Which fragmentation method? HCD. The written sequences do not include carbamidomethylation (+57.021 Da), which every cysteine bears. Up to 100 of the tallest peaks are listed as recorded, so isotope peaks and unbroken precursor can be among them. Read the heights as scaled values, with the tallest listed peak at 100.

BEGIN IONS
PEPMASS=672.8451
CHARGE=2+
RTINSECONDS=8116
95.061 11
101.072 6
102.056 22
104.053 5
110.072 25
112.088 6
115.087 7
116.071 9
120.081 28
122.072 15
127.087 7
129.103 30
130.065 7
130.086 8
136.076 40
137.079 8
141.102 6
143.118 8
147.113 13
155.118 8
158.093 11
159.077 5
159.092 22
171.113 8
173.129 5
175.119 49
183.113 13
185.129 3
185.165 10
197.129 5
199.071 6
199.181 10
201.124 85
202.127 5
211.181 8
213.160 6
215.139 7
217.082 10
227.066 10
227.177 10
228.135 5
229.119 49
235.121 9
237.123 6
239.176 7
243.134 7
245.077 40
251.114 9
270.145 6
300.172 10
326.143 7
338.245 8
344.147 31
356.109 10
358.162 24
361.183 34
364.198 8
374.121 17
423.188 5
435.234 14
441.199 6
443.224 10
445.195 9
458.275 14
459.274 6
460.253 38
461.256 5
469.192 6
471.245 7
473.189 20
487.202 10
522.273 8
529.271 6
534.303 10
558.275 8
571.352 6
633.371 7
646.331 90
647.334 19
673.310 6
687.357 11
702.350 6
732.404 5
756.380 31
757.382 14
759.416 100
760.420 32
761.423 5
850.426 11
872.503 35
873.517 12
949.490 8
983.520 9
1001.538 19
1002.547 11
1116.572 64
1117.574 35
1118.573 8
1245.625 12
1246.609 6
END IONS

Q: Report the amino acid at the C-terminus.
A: Arginine (R)

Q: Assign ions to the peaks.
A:
175.119  y1 +R
361.183  y3 +GE
460.253  y4 +V
646.331  y5 +W
759.416  y6 +L
872.503  y7 +I
1001.538  y8 +E
1116.572  y9 +D
1245.625  y10 +E
229.119  b2 +VE
344.147  b3 +D
473.189  b4 +E
158.093  y1-NH3
443.224  y4-NH3
201.124  a2
445.195  a4
199.181  int. IL-CO
215.139  int. EI-CO
217.082  int. ED-CO
227.066  int. ED-H2O
227.177  int. IL
243.134  int. EI
245.077  int. ED
300.172  int. LW
356.109  int. EDE-H2O
358.162  int. DEI
374.121  int. EDE
471.245  int. DEIL
487.202  int. EDEI
102.056  imm E
112.088  imm R-NH3
159.092  imm W
202.127  a2 13C
461.256  y4 13C
647.334  y5 13C
760.420  y6 13C
761.423  y6 13C2
1002.547  y8 13C
1117.574  y9 13C
1118.573  y9 13C2

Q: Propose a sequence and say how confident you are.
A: VEDEILWVGER, probability 99%

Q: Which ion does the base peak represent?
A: m/z 759.416 is identified as y6, representing the last 6 residues (LWVGER), charge 1+.